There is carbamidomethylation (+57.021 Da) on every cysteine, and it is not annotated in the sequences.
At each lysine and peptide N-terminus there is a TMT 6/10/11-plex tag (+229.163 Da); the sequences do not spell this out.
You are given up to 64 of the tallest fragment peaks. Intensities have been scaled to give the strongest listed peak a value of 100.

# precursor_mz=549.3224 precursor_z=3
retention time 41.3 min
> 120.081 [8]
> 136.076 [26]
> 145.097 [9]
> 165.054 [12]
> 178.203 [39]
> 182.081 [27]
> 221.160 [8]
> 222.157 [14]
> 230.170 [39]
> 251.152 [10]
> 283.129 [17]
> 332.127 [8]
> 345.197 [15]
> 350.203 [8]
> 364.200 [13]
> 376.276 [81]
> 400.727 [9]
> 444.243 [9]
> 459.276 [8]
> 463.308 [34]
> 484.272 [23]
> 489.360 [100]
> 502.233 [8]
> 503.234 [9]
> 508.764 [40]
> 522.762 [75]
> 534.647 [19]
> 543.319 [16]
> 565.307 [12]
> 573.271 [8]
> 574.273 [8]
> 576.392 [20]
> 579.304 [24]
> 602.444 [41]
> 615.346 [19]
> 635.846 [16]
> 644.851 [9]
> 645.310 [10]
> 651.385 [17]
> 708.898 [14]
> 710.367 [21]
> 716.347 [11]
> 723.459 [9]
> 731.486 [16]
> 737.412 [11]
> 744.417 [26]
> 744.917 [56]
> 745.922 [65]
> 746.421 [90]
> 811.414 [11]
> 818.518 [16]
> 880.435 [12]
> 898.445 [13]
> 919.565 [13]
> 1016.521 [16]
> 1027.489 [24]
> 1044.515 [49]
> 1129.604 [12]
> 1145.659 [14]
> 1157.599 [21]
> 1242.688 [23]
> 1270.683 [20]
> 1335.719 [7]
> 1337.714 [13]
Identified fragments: 230.170 is intact tag, 251.152 is b2++, 345.197 is b1, 364.200 is b4++, 376.276 is y1, 484.272 is b2-NH3, 489.360 is y2, 522.762 is b7++, 543.319 is precursor-H2O+++, 579.304 is b8++, 602.444 is y3, 635.846 is b9++, 651.385 is y9++, 710.367 is b4-NH3, 731.486 is y4, 811.414 is b5-NH3, 818.518 is y5, 898.445 is b6-NH3, 919.565 is y6, 1016.521 is a7, 1027.489 is b7-NH3, 1044.515 is b7, 1129.604 is a8, 1145.659 is y8, 1157.599 is b8, 1242.688 is a9, 1270.683 is b9
ID: DRPETSEILK
Probability correct: 0.99
Alternative assignments: nothing close
Modified residues: only the fixed ones
Formula: C66[13C]8H126N16[15N]2O23
Intensity explained: 51%
Bonds covered: 8 of 9
Protein: Interferon-induced, double-stranded RNA-activated protein kinase (Eif2ak2, Q03963)
Position in protein: 489-498
Organism: Mus musculus
Measured neutral mass: 1644.945 Da

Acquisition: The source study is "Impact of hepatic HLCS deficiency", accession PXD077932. The sample material stems from Mus musculus. Proteolytic enzyme: trypsin. Spectra were recorded on Orbitrap Fusion Lumos using HCD fragmentation.